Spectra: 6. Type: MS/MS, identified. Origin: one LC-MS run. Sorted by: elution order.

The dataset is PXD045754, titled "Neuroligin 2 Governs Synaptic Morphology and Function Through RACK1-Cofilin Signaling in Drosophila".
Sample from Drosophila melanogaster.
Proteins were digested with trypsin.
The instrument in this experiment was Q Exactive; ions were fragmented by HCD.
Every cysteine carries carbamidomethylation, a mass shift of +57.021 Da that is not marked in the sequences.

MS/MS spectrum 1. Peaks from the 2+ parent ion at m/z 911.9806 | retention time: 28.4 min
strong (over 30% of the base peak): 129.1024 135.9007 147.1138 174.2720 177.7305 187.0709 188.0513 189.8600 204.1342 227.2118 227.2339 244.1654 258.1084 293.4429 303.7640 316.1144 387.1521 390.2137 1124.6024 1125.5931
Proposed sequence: GEEAIAKPIAQSPSAEPK - good, 90%
Matched intensity: 44%
Cleavages seen: 6 of 17
Labelled peaks: 147.1138 y1, 244.1654 y2, 1124.6024 y11, 187.0709 b2, 316.1144 b3, 387.1521 b4, 129.1024 y1-H2O

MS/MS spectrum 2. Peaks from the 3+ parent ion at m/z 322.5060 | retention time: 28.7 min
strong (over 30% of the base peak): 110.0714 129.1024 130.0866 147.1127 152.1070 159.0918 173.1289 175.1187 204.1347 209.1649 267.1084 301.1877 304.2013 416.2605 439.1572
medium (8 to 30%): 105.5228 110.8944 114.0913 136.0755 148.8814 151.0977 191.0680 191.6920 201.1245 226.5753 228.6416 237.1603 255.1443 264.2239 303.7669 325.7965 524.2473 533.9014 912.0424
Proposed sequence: HEGDLIPGK - firm, 99%
Matched intensity: 44%
Cleavages seen: 5 of 8
Labelled peaks: 147.1127 y1, 204.1347 y2, 301.1877 y3, 151.0977 y3 2+, 267.1084 b2, 439.1572 b4, 129.1024 y1-H2O, 130.0866 y1-NH3, 110.0714 imm(H)

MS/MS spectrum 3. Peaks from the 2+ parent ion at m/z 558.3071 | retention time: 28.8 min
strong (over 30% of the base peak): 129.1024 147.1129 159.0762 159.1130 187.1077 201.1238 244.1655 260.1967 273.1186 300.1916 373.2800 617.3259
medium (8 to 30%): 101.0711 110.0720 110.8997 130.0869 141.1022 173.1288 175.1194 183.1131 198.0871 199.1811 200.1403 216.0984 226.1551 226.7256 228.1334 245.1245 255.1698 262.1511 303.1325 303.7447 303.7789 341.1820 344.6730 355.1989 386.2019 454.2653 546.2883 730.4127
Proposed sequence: TGNLLASSQPK - firm, 99%
Matched intensity: 49%
Cleavages seen: 7 of 10
Labelled peaks: 147.1129 y1, 244.1655 y2, 546.2883 y5, 617.3259 y6, 730.4127 y7, 159.0762 b2, 273.1186 b3, 386.2019 b4, 129.1024 y1-H2O, 130.0869 y1-NH3, 226.1551 y2-H2O, 355.1989 y3-NH3, 245.1245 a3, 303.1325 int SSQ, 101.0711 imm(Q)

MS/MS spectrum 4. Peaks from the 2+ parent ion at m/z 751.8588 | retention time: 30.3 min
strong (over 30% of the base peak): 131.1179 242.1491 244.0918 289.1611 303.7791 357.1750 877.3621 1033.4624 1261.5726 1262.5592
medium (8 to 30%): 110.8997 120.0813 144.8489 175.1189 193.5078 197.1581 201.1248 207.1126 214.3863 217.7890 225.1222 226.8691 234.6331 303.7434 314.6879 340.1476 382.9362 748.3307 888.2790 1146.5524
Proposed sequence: LQDIGVENTEDNR - firm, 99%
Matched intensity: 59%
Cleavages seen: 7 of 12
Labelled peaks: 175.1189 y1, 289.1611 y2, 748.3307 y6, 877.3621 y7, 1033.4624 y9, 1146.5524 y10, 1261.5726 y11, 242.1491 b2, 357.1750 b3, 225.1222 b2-NH3, 340.1476 b3-NH3, 244.0918 int QD

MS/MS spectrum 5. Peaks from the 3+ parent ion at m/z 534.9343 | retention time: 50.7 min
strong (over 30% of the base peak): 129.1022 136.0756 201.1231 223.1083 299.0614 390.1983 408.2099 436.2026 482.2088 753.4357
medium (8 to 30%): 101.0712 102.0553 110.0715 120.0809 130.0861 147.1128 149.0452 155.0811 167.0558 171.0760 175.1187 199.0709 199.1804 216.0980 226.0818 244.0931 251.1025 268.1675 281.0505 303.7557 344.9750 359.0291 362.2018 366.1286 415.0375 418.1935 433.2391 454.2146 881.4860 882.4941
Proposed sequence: NESYDIQGASHLLR - good, 90%
Matched intensity: 29%
Cleavages seen: 4 of 13
Labelled peaks: 175.1187 y1, 753.4357 y7, 881.4860 y8, 244.0931 b2, 226.0818 b2-H2O, 216.0980 a2, 366.1286 int SYD, 101.0712 imm(Q), 102.0553 imm(E), 110.0715 imm(H), 136.0756 imm(Y), 882.4941 y8 isotope

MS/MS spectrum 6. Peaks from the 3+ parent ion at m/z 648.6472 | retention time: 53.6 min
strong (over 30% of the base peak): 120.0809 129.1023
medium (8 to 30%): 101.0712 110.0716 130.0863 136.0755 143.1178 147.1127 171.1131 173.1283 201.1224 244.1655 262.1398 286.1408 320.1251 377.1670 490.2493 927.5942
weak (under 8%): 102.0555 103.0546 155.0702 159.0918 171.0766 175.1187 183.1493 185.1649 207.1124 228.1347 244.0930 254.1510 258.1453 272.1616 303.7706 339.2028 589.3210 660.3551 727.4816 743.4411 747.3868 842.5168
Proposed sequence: IGDVQDFSSFTSAVIDDK - firm, 99%
Matched intensity: 62%
Cleavages seen: 9 of 17
Labelled peaks: 147.1127 y1, 262.1398 y2, 377.1670 y3, 490.2493 y4, 589.3210 y5, 660.3551 y6, 747.3868 y7, 171.1131 b2, 286.1408 b3, 129.1023 y1-H2O, 130.0863 y1-NH3, 143.1178 a2, 258.1453 a3, 228.1347 int VQ, 244.0930 int QD, 101.0712 imm(Q), 120.0809 imm(F)